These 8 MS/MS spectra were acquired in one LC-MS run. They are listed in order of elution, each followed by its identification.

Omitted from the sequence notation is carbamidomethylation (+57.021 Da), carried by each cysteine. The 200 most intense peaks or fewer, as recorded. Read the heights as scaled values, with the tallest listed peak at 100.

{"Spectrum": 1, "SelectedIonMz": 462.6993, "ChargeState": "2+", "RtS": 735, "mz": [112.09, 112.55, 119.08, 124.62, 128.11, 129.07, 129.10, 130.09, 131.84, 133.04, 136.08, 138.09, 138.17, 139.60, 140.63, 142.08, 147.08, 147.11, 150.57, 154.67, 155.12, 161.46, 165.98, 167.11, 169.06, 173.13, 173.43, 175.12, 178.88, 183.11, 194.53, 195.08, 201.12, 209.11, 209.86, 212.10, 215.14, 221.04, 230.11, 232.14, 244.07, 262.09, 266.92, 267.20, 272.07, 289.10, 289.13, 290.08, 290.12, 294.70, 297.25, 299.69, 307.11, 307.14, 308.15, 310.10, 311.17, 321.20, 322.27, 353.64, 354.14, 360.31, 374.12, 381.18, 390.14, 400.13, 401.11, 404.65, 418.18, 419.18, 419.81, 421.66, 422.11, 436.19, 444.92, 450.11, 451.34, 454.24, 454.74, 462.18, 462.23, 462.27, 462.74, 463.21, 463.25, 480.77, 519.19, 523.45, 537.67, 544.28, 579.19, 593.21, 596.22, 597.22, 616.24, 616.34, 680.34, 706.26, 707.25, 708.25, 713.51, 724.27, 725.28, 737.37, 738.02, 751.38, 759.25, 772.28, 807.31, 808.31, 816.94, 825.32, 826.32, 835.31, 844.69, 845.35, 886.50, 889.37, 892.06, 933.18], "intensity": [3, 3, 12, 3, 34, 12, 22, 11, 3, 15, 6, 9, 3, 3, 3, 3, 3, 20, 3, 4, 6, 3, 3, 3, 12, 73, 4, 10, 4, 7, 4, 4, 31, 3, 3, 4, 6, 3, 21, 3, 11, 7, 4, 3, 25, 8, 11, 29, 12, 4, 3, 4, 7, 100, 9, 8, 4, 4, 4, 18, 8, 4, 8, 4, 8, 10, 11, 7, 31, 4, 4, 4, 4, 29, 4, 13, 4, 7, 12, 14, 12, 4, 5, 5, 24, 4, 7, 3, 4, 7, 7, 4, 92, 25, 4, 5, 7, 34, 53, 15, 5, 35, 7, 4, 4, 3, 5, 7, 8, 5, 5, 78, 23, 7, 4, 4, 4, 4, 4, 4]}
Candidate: VTQCECK (confidence 99%)
Fragment matches:
| m/z | ion |
|---|---|
| 129.10 | y(1)-18 |
| 130.09 | y(1)-17 |
| 133.04 | imm C(cam) |
| 147.11 | y(1) |
| 173.13 | a(2) |
| 183.11 | b(2)-18 |
| 201.12 | b(2) |
| 212.10 | internal TQ-18 |
| 230.11 | internal TQ |
| 262.09 | internal CE-28 |
| 272.07 | internal CE-18 |
| 289.10 | internal QC |
| 289.13 | y(2)-18 |
| 290.08 | internal CE |
| 290.12 | y(2)-17 |
| 307.14 | y(2) |
| 308.15 | y(2) iso1 |
| 311.17 | b(3)-18 |
| 353.64 | y(5)-18^2+ |
| 354.14 | y(5)-18^2+ iso1 |
| 390.14 | internal TQC |
| 404.65 | y(6)-17^2+ |
| 418.18 | y(3)-18 |
| 419.18 | y(3)-18 iso1 |
| 436.19 | y(3) |
| 450.11 | internal CEC |
| 519.19 | internal TQCE |
| 579.19 | y(4)-17 |
| 596.22 | y(4) |
| 597.22 | y(4) iso1 |
| 706.26 | y(5)-18 |
| 707.25 | y(5)-17 |
| 708.25 | y(5)-17 iso1 |
| 724.27 | y(5) |
| 725.28 | y(5) iso1 |
| 807.31 | y(6)-18 |
| 808.31 | y(6)-18 iso1 |
| 825.32 | y(6) |
| 826.32 | y(6) iso1 |

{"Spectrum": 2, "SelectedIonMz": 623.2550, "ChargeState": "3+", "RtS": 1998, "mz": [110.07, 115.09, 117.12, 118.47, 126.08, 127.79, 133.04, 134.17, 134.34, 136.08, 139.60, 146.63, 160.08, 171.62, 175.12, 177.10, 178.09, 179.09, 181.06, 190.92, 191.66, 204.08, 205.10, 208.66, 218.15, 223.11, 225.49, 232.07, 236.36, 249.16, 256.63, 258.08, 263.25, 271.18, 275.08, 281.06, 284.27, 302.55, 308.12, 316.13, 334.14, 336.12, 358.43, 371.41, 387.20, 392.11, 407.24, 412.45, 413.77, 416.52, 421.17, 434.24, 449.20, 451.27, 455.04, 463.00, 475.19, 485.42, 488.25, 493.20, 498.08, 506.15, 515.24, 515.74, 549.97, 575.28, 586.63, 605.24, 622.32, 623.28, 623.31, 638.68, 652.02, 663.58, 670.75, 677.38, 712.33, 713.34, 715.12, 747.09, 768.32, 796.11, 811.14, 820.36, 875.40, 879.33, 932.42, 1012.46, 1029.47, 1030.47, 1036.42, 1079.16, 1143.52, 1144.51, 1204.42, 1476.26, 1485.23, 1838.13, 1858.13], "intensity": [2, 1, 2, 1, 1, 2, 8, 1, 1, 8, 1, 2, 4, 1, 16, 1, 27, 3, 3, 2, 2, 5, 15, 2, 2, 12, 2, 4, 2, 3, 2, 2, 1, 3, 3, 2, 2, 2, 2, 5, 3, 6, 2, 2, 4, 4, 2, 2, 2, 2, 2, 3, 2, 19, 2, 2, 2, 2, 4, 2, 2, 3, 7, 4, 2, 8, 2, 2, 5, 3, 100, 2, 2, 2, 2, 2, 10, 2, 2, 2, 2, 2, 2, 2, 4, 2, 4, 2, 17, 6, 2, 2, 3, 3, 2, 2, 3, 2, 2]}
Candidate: (ac)-YQCACNPGYHSTPDR (confidence 99%)
Fragment matches:
| m/z | ion |
|---|---|
| 110.07 | imm H |
| 133.04 | imm C(cam) |
| 136.08 | imm Y |
| 175.12 | y(1) |
| 178.09 | a(1) |
| 179.09 | a(1) iso1 |
| 316.13 | b(2)-18 |
| 334.14 | b(2) |
| 387.20 | y(3) |
| 392.11 | internal CAC |
| 488.25 | y(4) |
| 506.15 | internal CACN |
| 515.24 | y(9)^2+ |
| 515.74 | y(9)^2+ iso1 |
| 575.28 | y(5) |
| 712.33 | y(6) |
| 713.34 | y(6) iso1 |
| 875.40 | y(7) |
| 932.42 | y(8) |
| 1029.47 | y(9) |
| 1030.47 | y(9) iso1 |
| 1143.52 | y(10) |

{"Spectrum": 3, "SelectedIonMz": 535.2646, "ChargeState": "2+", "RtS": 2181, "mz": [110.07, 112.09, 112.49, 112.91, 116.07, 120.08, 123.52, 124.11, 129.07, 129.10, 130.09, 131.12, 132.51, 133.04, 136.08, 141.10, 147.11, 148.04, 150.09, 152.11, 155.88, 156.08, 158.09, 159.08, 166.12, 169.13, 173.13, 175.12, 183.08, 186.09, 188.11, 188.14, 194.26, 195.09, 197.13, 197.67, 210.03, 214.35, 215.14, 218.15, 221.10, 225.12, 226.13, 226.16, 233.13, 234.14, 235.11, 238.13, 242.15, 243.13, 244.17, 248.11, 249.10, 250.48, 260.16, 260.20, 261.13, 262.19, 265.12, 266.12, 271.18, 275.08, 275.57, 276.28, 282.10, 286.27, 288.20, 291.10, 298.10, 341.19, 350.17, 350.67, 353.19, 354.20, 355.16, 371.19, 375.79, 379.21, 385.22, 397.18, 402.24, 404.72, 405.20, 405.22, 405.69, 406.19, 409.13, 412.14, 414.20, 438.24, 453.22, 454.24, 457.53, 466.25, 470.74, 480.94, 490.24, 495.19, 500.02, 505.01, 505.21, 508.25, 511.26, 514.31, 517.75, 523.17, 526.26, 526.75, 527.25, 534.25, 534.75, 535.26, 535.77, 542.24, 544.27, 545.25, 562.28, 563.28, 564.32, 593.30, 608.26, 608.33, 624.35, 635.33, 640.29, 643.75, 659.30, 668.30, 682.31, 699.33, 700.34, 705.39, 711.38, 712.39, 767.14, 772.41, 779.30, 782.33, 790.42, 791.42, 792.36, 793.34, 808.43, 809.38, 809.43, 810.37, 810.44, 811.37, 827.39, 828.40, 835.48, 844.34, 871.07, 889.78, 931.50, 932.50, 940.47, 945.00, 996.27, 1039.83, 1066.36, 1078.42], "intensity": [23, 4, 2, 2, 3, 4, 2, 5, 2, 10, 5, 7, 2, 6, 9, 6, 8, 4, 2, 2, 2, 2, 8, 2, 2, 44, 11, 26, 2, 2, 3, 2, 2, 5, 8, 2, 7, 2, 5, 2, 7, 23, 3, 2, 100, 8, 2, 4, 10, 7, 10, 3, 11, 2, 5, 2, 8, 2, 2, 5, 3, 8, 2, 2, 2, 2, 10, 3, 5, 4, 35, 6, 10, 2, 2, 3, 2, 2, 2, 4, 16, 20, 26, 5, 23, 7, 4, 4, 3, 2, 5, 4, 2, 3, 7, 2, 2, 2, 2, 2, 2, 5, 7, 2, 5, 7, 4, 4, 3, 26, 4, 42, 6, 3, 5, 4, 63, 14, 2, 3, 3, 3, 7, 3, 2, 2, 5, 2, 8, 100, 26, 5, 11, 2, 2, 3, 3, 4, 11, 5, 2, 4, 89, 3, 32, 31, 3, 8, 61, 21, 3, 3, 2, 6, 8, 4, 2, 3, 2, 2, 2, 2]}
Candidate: (ac)-SIQHCNIR (confidence 99%)
Fragment matches:
| m/z | ion |
|---|---|
| 110.07 | imm H |
| 112.09 | imm R-17 |
| 133.04 | imm C(cam) |
| 158.09 | y(1)-17 |
| 175.12 | y(1) |
| 215.14 | a(2) |
| 225.12 | b(2)-18 |
| 226.13 | b(2)-18 iso1 |
| 238.13 | internal QH-28 |
| 242.15 | internal IQ |
| 243.13 | b(2) |
| 266.12 | internal QH |
| 271.18 | y(2)-17 |
| 275.08 | internal CN |
| 288.20 | y(2) |
| 298.10 | internal HC |
| 350.17 | y(5)^2+ |
| 350.67 | y(5)^2+ iso1 |
| 371.19 | b(3) |
| 379.21 | internal IQH |
| 385.22 | y(3)-17 |
| 402.24 | y(3) |
| 405.69 | y(6)-17^2+ |
| 406.19 | y(6)-17^2+ iso1 |
| 412.14 | internal HCN |
| 414.20 | y(6)^2+ |
| 470.74 | y(7)^2+ |
| 490.24 | b(4)-18 |
| 508.25 | b(4) |
| 526.26 | precursor-18^2+ |
| 526.75 | precursor-17^2+ |
| 527.25 | precursor-17^2+ iso1 |
| 535.26 | precursor^2+ |
| 535.77 | precursor^2+ iso1 |
| 544.27 | y(4)-18 |
| 545.25 | y(4)-17 |
| 562.28 | y(4) |
| 563.28 | y(4) iso1 |
| 682.31 | y(5)-17 |
| 699.33 | y(5) |
| 700.34 | y(5) iso1 |
| 782.33 | b(6) |
| 810.37 | y(6)-17 |
| 811.37 | y(6)-17 iso1 |
| 827.39 | y(6) |
| 828.40 | y(6) iso1 |
| 940.47 | y(7) |

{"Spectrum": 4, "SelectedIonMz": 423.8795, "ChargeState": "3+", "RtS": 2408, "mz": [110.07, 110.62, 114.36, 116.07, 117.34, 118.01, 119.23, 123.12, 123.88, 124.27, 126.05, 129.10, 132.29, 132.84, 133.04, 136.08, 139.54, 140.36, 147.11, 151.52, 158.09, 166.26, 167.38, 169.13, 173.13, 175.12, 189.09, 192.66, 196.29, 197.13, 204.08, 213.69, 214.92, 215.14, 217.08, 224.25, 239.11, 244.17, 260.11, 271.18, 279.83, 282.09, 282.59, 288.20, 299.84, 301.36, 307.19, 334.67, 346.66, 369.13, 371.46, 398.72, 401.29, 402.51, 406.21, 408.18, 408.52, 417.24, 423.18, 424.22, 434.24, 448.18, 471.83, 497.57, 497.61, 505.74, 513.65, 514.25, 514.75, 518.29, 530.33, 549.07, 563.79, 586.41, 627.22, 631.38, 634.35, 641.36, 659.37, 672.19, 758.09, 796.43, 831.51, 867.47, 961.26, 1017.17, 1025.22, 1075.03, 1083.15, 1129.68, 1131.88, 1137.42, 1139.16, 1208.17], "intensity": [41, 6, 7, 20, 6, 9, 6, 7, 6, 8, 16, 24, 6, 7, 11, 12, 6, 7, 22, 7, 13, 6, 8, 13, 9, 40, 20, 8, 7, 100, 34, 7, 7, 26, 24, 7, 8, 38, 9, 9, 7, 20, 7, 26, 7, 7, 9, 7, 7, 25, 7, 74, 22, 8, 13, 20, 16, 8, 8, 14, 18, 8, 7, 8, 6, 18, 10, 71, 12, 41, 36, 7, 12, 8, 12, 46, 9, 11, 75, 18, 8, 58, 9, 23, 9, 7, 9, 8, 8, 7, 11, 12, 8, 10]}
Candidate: (ac)-TVCAHEELLR (confidence 99%)
Fragment matches:
| m/z | ion |
|---|---|
| 110.07 | imm H |
| 116.07 | a(1) |
| 133.04 | imm C(cam) |
| 158.09 | y(1)-17 |
| 175.12 | y(1) |
| 215.14 | a(2) |
| 271.18 | y(2)-17 |
| 288.20 | y(2) |
| 369.13 | internal CAH |
| 398.72 | y(6)^2+ |
| 401.29 | y(3) |
| 434.24 | y(7)^2+ |
| 505.74 | y(8)-17^2+ |
| 514.25 | y(8)^2+ |
| 514.75 | y(8)^2+ iso1 |
| 530.33 | y(4) |
| 563.79 | y(9)^2+ |
| 641.36 | y(5)-18 |
| 659.37 | y(5) |
| 796.43 | y(6) |
| 867.47 | y(7) |

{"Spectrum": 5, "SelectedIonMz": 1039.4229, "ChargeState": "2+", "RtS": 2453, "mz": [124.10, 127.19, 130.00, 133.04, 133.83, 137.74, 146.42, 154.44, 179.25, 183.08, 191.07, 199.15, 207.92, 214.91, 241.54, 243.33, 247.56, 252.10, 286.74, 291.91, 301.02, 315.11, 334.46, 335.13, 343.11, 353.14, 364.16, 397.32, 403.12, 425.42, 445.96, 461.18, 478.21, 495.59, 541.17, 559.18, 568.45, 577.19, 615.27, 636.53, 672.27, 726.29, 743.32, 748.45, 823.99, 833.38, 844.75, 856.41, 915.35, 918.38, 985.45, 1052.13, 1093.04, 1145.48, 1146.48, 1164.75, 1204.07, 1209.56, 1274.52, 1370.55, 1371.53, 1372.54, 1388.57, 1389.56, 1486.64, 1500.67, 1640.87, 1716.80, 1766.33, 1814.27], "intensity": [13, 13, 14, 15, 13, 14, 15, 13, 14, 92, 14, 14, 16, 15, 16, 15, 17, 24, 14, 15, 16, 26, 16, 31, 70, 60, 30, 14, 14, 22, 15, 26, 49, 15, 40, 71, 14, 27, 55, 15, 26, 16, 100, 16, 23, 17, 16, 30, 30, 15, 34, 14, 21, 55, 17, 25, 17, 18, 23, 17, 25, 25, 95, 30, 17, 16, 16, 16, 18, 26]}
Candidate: (ac)-TGCTDINECEIGAHNCGK (confidence 99%)
Fragment matches:
| m/z | ion |
|---|---|
| 133.04 | imm C(cam) |
| 183.08 | b(2)-18 |
| 343.11 | b(3)-18 |
| 364.16 | y(3) |
| 461.18 | y(4)-17 |
| 478.21 | y(4) |
| 559.18 | b(5)-18 |
| 577.19 | b(5) |
| 615.27 | y(5) |
| 672.27 | b(6)-18 |
| 726.29 | y(7)-17 |
| 743.32 | y(7) |
| 856.41 | y(8) |
| 915.35 | b(8)-18 |
| 985.45 | y(9) |
| 1145.48 | y(10) |
| 1146.48 | y(10) iso1 |
| 1274.52 | y(11) |
| 1370.55 | y(12)-18 |
| 1371.53 | y(12)-17 |
| 1372.54 | y(12)-17 iso1 |
| 1388.57 | y(12) |
| 1389.56 | y(12) iso1 |

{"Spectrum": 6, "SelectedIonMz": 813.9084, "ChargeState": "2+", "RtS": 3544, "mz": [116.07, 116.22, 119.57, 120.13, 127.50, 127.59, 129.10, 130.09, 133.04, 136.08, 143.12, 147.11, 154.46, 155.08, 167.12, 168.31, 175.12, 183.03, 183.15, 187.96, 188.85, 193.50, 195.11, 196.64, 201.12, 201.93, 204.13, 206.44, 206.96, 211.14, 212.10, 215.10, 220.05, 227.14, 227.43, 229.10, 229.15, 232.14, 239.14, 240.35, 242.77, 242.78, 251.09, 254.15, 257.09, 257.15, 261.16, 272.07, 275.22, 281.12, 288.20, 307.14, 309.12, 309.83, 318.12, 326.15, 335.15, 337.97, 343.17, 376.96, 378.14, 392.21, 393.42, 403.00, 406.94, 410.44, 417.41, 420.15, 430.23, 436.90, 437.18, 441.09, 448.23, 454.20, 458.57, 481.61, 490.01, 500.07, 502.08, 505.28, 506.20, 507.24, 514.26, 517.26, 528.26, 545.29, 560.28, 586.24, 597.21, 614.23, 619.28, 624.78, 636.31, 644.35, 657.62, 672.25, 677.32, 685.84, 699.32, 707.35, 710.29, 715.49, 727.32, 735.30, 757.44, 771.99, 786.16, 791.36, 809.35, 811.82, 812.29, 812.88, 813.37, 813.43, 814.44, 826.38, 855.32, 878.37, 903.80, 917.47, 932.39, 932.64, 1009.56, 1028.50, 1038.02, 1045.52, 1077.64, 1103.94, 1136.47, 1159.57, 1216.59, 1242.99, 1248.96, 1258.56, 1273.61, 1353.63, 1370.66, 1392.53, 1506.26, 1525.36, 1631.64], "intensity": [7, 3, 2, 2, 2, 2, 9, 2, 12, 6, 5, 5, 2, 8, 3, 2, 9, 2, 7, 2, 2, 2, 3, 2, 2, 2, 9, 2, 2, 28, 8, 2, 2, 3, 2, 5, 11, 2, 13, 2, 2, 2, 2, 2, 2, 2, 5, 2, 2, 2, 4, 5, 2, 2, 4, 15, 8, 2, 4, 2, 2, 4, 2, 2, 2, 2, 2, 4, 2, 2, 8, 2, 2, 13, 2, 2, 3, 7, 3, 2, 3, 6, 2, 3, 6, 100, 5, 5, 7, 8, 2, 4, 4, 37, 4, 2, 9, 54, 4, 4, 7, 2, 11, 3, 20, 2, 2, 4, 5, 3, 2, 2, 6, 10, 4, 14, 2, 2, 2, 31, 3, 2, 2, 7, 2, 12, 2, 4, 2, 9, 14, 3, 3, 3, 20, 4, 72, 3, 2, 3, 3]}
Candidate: (ac)-TLPGGNQCIVPICR (confidence 99%)
Fragment matches:
| m/z | ion |
|---|---|
| 116.07 | a(1) |
| 133.04 | imm C(cam) |
| 155.08 | internal PG |
| 175.12 | y(1) |
| 183.15 | internal LP-28 |
| 211.14 | internal LP |
| 212.10 | internal PGG |
| 229.15 | a(2) |
| 239.14 | b(2)-18 |
| 257.15 | b(2) |
| 318.12 | y(2)-17 |
| 326.15 | internal PGGN |
| 335.15 | y(2) |
| 448.23 | y(3) |
| 454.20 | internal PGGNQ |
| 528.26 | y(4)-17 |
| 545.29 | y(4) |
| 614.23 | internal PGGNQC |
| 644.35 | y(5) |
| 677.32 | y(12)-17^2+ |
| 685.84 | y(12)^2+ |
| 757.44 | y(6) |
| 917.47 | y(7) |
| 1028.50 | y(8)-17 |
| 1045.52 | y(8) |
| 1159.57 | y(9) |
| 1216.59 | y(10) |
| 1273.61 | y(11) |
| 1353.63 | y(12)-17 |
| 1370.66 | y(12) |

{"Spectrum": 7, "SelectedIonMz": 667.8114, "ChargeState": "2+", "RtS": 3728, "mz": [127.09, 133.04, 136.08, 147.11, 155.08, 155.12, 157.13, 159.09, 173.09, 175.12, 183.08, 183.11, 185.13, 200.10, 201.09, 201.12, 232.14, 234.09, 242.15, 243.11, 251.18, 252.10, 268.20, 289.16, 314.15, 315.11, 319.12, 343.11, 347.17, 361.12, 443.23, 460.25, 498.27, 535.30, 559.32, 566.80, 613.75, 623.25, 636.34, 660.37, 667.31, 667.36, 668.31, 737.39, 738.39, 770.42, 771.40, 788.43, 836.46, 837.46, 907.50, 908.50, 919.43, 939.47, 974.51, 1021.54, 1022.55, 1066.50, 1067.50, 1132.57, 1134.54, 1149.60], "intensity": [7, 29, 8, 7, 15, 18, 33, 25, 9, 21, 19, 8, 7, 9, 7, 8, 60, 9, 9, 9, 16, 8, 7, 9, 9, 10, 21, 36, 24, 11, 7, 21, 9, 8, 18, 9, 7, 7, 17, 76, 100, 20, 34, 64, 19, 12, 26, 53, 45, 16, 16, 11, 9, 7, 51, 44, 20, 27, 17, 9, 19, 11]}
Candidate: (ac)-GTCWQTVIDGR (confidence 99%)
Fragment matches:
| m/z | ion |
|---|---|
| 133.04 | imm C(cam) |
| 159.09 | imm W |
| 173.09 | a(2) |
| 175.12 | y(1) |
| 183.08 | b(2)-18 |
| 183.11 | internal TV-18 |
| 201.09 | b(2) |
| 201.12 | internal TV |
| 232.14 | y(2) |
| 343.11 | b(3)-18 |
| 347.17 | y(3) |
| 361.12 | b(3) |
| 443.23 | y(4)-17 |
| 460.25 | y(4) |
| 559.32 | y(5) |
| 660.37 | y(6) |
| 770.42 | y(7)-18 |
| 771.40 | y(7)-17 |
| 788.43 | y(7) |
| 974.51 | y(8) |
| 1134.54 | y(9) |

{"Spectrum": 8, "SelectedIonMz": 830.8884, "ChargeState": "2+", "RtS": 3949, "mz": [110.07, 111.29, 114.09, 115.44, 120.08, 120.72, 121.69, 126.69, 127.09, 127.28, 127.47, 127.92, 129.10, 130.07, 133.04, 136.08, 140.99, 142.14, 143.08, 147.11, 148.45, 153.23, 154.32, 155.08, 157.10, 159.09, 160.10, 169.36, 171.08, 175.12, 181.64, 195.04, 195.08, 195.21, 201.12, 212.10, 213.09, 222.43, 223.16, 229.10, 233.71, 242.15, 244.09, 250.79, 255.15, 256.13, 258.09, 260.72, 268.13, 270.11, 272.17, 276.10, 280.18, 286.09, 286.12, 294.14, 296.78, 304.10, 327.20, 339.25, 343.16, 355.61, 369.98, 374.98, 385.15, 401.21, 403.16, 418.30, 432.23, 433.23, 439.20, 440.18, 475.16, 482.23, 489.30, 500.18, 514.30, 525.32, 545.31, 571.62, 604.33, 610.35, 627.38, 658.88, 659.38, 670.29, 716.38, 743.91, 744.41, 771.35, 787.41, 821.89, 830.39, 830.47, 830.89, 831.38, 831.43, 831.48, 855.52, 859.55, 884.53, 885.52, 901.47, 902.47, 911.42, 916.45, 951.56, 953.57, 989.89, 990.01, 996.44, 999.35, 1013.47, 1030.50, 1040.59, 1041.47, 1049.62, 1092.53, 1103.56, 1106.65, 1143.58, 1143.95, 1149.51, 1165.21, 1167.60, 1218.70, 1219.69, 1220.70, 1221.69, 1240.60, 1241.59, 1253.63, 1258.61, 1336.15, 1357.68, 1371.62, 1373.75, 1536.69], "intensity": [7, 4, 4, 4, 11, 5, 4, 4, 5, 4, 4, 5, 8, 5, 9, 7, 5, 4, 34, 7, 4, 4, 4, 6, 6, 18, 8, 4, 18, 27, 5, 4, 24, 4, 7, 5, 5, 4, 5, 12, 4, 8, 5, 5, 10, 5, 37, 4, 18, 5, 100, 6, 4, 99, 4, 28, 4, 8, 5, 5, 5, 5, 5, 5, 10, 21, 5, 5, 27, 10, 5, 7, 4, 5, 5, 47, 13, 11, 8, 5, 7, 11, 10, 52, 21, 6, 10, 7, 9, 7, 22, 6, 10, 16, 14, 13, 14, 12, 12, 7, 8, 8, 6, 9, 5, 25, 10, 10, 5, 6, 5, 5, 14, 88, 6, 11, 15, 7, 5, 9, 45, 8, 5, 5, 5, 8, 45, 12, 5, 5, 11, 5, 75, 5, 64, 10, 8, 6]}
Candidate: (ac)-TCVDINECLLEPR (confidence 99%)
Fragment matches:
| m/z | ion |
|---|---|
| 133.04 | imm C(cam) |
| 175.12 | y(1) |
| 244.09 | internal NE |
| 255.15 | y(2)-17 |
| 272.17 | y(2) |
| 276.10 | a(2) |
| 286.09 | b(2)-18 |
| 304.10 | b(2) |
| 343.16 | internal DIN |
| 385.15 | b(3)-18 |
| 401.21 | y(3) |
| 403.16 | b(3) |
| 500.18 | b(4)-18 |
| 514.30 | y(4) |
| 610.35 | y(5)-17 |
| 627.38 | y(5) |
| 787.41 | y(6) |
| 821.89 | precursor-18^2+ |
| 916.45 | y(7) |
| 1013.47 | y(8)-17 |
| 1030.50 | y(8) |
| 1143.58 | y(9) |
| 1240.60 | y(10)-18 |
| 1241.59 | y(10)-17 |
| 1258.61 | y(10) |
| 1357.68 | y(11) |

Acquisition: Sample: Homo sapiens. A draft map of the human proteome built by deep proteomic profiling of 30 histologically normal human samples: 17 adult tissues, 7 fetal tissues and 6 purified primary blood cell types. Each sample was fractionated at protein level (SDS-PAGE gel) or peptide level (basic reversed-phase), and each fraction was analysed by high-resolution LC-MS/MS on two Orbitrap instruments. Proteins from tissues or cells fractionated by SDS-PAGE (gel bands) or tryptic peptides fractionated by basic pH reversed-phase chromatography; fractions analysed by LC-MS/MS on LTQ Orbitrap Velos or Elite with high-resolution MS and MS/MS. Experimental condition: clinical group: histologically normal; time: adult; material: ovary; extract: SDS-PAGE gel protein fractionation; method: gel fractionation, LTQ Orbitrap Elite; fraction: 01. Protease: trypsin. The method of fragmentation was HCD.